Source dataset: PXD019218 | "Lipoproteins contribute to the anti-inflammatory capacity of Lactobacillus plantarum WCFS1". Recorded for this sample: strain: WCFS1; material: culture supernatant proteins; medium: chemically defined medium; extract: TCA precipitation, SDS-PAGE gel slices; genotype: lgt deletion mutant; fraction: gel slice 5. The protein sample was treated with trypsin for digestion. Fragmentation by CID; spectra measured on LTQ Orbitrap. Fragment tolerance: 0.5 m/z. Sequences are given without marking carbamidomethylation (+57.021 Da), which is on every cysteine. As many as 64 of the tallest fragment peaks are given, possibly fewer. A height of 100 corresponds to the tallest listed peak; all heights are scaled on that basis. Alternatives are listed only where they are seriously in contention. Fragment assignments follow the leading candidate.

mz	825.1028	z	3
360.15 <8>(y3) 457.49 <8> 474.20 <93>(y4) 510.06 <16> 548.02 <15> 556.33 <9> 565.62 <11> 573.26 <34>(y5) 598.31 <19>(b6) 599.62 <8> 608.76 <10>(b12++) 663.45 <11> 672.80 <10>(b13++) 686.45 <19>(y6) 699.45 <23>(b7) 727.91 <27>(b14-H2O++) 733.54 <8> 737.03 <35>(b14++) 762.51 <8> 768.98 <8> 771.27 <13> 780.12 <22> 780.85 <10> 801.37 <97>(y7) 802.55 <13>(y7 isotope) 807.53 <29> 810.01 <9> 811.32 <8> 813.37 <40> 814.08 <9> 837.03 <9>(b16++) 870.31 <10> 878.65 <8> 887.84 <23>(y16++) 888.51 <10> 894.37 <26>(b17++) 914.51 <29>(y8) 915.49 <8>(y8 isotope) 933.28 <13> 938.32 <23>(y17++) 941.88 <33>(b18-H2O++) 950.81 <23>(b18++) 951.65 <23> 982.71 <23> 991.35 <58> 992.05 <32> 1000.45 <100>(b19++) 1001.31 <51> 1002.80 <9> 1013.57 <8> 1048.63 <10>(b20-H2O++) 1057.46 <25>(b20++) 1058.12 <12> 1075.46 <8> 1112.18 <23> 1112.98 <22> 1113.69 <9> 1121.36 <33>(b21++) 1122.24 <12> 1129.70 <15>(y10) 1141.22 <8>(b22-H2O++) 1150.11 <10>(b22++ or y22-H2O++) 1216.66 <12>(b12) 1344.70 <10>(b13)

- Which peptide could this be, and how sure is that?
  RLGATVTPTDGFQQSIDLVNQGR (0.99)